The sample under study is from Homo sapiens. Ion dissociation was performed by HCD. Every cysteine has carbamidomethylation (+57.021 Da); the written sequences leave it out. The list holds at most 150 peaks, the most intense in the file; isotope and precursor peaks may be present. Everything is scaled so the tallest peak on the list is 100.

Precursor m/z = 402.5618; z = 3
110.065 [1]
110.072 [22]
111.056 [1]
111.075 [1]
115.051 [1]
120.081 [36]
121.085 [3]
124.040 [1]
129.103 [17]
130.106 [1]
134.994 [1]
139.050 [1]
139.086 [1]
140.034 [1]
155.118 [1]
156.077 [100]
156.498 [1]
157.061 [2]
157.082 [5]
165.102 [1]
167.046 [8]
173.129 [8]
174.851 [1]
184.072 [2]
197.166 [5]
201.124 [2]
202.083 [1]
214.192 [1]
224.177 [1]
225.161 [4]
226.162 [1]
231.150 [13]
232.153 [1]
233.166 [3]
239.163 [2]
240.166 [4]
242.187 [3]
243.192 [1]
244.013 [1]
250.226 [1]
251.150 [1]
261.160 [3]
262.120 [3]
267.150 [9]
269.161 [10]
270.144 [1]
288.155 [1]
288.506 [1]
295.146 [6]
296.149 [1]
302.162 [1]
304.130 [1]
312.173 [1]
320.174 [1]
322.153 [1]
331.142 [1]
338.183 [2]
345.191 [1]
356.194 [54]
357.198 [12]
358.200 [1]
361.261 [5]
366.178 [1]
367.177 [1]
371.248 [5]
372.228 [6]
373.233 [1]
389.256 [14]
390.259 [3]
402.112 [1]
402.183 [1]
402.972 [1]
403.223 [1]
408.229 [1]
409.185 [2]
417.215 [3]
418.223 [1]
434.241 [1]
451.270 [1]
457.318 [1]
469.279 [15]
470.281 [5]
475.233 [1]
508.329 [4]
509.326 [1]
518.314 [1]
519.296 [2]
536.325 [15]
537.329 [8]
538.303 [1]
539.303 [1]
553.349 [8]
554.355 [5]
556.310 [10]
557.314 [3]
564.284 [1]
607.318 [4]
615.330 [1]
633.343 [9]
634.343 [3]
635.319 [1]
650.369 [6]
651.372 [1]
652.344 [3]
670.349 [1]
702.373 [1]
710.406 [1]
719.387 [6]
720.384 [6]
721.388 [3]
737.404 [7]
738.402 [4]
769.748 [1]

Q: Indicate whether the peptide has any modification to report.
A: The answer is no.

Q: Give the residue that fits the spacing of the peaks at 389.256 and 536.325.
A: Here the gap is 147.069, a match for phenylalanine (F) with its residue mass of 147.068.

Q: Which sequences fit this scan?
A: KIFFNSLSLH [confident, 99%]

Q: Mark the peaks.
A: 110.072 is imm H | 111.075 is imm H isotope | 120.081 is imm F | 121.085 is imm F isotope | 156.077 is y1 | 157.082 is y1 isotope | 173.129 is internal-SL-CO | 184.072 is internal-NS-H2O | 201.124 is internal-SL | 202.083 is internal-NS | 214.192 is a2 | 224.177 is b2-H2O | 225.161 is b2-NH3 | 226.162 is b2-NH3 isotope | 233.166 is internal-IF-CO | 242.187 is b2 | 243.192 is b2 isotope | 251.150 is y2-H2O | 261.160 is internal-IF | 262.120 is internal-FN | 267.150 is internal-FF-CO | 269.161 is y2 | 270.144 is internal-SLS-H2O | 288.155 is internal-SLS | 295.146 is internal-FF | 296.149 is internal-FF isotope | 338.183 is y3-H2O | 356.194 is y3 | 357.198 is y3 isotope | 358.200 is y3 2nd isotope | 361.261 is a3 | 371.248 is b3-H2O | 372.228 is b3-NH3 | 373.233 is b3-NH3 isotope | 389.256 is b3 | 390.259 is b3 isotope | 408.229 is internal-IFF | 451.270 is y4-H2O | 469.279 is y4 | 470.281 is y4 isotope | 508.329 is a4 | 518.314 is b4-H2O | 519.296 is b4-NH3 | 536.325 is b4 | 537.329 is b4 isotope | 538.303 is y5-H2O | 556.310 is y5 | 557.314 is y5 isotope | 633.343 is b5-NH3 | 634.343 is b5-NH3 isotope | 650.369 is b5 | 651.372 is b5 isotope | 652.344 is y6-H2O | 670.349 is y6 | 719.387 is b6-H2O | 737.404 is b6 | 738.402 is b6 isotope

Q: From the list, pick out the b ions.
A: b2, b3, b4, b5 and b6.

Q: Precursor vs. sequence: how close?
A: Expected m/z 402.5608; deviation +2.6 ppm.

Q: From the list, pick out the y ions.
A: y1, y2, y3, y4, y5 and y6.

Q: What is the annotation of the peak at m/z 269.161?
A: The identity of the m/z 269.161 peak is y2: the last 2 residues (LH), charge 1+.